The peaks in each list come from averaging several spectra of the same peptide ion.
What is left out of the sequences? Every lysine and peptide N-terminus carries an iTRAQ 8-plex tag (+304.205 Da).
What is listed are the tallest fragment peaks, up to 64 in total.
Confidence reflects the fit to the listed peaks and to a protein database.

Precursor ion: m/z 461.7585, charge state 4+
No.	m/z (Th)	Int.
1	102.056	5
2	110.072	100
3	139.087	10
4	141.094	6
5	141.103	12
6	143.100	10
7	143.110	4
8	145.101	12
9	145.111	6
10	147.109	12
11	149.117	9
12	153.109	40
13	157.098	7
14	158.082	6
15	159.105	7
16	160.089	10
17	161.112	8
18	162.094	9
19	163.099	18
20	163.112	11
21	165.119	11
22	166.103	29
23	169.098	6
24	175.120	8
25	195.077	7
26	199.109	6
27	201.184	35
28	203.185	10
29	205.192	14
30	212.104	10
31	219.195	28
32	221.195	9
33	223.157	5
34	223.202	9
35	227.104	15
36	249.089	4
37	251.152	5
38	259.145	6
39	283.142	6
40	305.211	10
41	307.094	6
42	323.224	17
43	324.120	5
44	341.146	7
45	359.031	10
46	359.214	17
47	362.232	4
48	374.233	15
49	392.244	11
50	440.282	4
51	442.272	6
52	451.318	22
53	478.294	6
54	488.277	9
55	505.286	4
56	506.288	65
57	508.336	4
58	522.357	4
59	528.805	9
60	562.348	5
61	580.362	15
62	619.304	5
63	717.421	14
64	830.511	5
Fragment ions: 451.318 -> y1, 580.362 -> y2, 717.421 -> y3, 359.214 -> y3++, 830.511 -> y4, 528.805 -> y6++, 392.244 -> b1, 506.288 -> b2, 562.348 -> y2-H2O, 488.277 -> b2-H2O, 478.294 -> a2, 283.142 -> NPA internal, 341.146 -> NPE internal, 102.056 -> imm E, 110.072 -> imm H, 305.211 -> cleaved tag
Hits: {"SNPANPEIHEK": "confident"}
Modifications: only the fixed ones
Chemical formula: C66[13C]14H130N22[15N]2O25
Matched intensity: 38%
From protein: Cysteine synthase A (cysK, P0ABK5)
Location: 145-155
Organism: Escherichia coli

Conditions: Sample from Escherichia coli. Fragmentation | HCD.